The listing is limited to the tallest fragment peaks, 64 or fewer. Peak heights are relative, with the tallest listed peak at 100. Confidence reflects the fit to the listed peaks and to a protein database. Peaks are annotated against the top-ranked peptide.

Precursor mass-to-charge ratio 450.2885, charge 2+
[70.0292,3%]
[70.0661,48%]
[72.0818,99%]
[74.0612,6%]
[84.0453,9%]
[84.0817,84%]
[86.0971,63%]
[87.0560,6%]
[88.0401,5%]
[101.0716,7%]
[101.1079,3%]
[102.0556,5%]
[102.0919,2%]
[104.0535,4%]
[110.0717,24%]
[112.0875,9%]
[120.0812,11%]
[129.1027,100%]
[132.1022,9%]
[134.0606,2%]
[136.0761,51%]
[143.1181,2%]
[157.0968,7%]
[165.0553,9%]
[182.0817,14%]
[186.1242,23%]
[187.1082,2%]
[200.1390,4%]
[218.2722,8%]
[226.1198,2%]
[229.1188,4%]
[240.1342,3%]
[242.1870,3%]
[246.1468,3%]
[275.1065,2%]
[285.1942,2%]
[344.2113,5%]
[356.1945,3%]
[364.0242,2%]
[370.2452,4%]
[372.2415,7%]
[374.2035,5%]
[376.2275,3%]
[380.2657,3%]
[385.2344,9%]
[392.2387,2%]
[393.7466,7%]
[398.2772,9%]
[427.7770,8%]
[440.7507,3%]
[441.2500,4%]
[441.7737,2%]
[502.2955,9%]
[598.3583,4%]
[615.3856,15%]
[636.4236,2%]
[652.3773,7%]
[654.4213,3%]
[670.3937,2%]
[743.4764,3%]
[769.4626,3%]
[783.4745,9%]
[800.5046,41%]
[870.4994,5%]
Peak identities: 72.0818 is Imm-V, 84.0453 is Imm-Q-NH3, 84.0817 is Imm-K-NH3, 86.0971 is Imm-L/I, 87.0560 is Imm-N, 101.0716 is Imm-Q, 101.1079 is Imm-K, 129.1027 is a2, 132.1022 is y1, 157.0968 is b2, 186.1242 is internal-GK, 229.1188 is y2-NH3, 242.1870 is internal-KL, 246.1468 is y2, 285.1942 is b3, 356.1945 is y3-H2O, 370.2452 is internal-LKQ, 372.2415 is y6++, 374.2035 is y3, 376.2275 is b7-NH3++, 380.2657 is b4-H2O, 392.2387 is y7-NH3++, 398.2772 is b4, 441.7737 is prec-NH3++, 502.2955 is y4, 598.3583 is y5-NH3, 615.3856 is y5, 636.4236 is b6-H2O, 654.4213 is b6, 743.4764 is y6, 783.4745 is y7-NH3, 800.5046 is y7
Call: VGKLKQNL
ID confidence: 99%
Formula: C40H74N12O11
Calculated monoisotopic mass: 898.5600 Da
Error: +2.7 ppm
Intensity explained: 67%
Bond coverage: 7 of 7
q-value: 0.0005
Protein: Protein-tyrosine sulfotransferase 1 (TPST1, O60507)
Location: 2-9
Taxon: Homo sapiens
Order taken from the database: none

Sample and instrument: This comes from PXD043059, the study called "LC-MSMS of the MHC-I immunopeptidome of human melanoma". Species sampled: Homo sapiens. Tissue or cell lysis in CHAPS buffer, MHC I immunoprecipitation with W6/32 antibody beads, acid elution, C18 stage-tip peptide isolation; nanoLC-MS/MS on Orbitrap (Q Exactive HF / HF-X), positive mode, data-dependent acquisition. Conditions of this sample: extract: MHC class I immunoprecipitated peptides. Undigested sample; no protease applied.